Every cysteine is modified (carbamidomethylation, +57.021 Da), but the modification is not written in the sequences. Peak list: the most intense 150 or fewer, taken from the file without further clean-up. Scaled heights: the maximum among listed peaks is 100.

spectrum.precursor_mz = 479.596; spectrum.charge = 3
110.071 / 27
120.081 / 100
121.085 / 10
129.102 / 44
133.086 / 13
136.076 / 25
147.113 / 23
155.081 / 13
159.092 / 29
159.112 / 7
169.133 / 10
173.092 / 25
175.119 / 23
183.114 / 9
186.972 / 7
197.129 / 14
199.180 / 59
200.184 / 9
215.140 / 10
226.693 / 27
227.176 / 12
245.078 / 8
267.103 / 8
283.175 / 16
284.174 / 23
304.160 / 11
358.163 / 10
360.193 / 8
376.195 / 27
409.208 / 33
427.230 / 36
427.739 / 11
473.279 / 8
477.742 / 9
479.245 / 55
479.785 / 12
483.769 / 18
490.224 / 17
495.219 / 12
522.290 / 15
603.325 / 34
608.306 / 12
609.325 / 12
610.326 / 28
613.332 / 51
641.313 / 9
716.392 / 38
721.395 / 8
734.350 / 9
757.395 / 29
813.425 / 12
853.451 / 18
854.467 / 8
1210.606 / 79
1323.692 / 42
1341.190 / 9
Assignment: IIDEIHLLGEER
ID confidence: high
Calculated monoisotopic mass: 1435.7671 Da | Source protein: Activating signal cointegrator 1 complex subunit 3 (ASCC3, Q8N3C0) | Protein positions: 1451-1462 | Organism: Homo sapiens
Peak annotations: 110.071 imm H, 175.119 y1, 199.180 a2, 200.184 a2 isotope, 227.176 b2, 304.160 y2, 358.163 int. IDE, 427.230 y7^2, 483.769 y8^2, 490.224 y4, 495.219 int. DEIH, 716.392 y6, 721.395 b6, 853.451 y7, 1210.606 y10, 1323.692 y11

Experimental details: The sample originates from Homo sapiens. Recorded for this sample: material: cell lysate immunoprecipitate; genotype: USP20-Flag overexpression; treatment: anti-Flag (USP20-Flag) pull-down. Protease used: trypsin. The instrument in this experiment was Orbitrap Exploris 480. Multiply charged fragments may be listed at their singly charged m/z, since the data were charge-deconvoluted.